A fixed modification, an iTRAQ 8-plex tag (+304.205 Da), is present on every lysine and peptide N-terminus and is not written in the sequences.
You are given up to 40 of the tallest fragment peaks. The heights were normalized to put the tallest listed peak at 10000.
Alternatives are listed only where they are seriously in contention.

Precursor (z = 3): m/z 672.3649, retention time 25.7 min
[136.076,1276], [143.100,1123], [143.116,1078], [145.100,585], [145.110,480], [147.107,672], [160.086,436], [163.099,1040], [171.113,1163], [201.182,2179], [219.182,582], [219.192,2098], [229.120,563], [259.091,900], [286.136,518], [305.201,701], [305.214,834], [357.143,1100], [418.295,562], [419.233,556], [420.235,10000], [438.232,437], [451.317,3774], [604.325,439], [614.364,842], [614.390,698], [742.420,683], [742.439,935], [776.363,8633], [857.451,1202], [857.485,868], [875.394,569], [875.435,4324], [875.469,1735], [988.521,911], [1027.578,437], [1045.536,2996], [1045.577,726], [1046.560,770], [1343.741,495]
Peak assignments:
136.076: immonium Y
143.116: LG-CO internal
171.113: LG internal
229.120: ID internal
286.136: GID internal
305.214: intact tag
420.235: b1+
451.317: y1+
604.325: b3+
614.390: y2+
742.439: y4+
776.363: b5+
857.451: y5+
875.435: b6+
988.521: b7+
1027.578: y7+
1045.536: b8+
Call: DPSGDVLGIDAGYK
Match confidence: confident
PTMs: only the fixed ones; Calculated mass: 2014.0832 Da; Error: -5.1 ppm; Explained intensity: 66%; Bond coverage: 10 of 13; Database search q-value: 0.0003; Source protein: Homoserine dehydrogenase (TEU_04780, A0A097QTA3); Residues the ladder does not order: P2-S3, G4-D5, A11-G12

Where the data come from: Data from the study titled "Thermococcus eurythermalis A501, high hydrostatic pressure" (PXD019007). Sample from Thermococcus eurythermalis. Conditions of this sample: strain: A501; material: cells; medium: Thermococcales rich medium; genome: CP008887-CP008888. Peptides were generated by digestion with trypsin. Instrument used: TripleTOF 5600.